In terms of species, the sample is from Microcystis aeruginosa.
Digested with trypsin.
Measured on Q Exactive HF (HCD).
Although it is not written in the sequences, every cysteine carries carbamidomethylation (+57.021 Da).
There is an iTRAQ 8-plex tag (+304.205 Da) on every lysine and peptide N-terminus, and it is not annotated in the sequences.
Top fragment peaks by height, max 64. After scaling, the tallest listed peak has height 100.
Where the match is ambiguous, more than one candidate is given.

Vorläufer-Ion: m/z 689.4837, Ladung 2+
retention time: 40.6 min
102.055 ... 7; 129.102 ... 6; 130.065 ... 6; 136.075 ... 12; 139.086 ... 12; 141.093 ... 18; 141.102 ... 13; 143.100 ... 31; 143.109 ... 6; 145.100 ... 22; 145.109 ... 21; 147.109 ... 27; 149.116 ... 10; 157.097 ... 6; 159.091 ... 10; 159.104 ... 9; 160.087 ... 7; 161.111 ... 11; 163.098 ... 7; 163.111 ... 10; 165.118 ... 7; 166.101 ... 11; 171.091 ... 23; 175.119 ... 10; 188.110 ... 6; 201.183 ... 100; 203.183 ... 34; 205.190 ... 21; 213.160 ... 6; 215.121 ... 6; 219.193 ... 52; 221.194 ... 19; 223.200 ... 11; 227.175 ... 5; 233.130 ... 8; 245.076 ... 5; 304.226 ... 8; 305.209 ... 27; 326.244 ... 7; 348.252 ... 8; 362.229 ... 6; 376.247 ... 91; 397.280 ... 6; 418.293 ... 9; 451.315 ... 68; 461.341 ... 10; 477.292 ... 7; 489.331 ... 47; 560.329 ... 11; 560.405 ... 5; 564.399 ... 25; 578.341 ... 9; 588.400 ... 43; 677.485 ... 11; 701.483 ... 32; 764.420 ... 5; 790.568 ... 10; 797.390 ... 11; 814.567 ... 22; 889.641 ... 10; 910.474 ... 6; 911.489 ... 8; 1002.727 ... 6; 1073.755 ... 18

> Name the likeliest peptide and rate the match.
AIVLLLK
Confidence in the match: 0.99
Close rivals: none close

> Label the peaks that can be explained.
305.209: intact tag, 326.244: IVL internal, 348.252: a1, 376.247: b1, 451.315: y1, 461.341: a2, 489.331: b2, 560.405: a3, 564.399: y2, 588.400: b3, 677.485: y3, 701.483: b4, 790.568: y4, 814.567: b5, 889.641: y5, 1002.727: y6

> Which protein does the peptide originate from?
HNH nuclease (MAE_61770, B0JKE5), residues 22 to 28.

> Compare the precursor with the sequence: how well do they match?
By calculation the m/z is 689.4863, which means an error of -3.8 ppm.

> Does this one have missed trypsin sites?
There are none.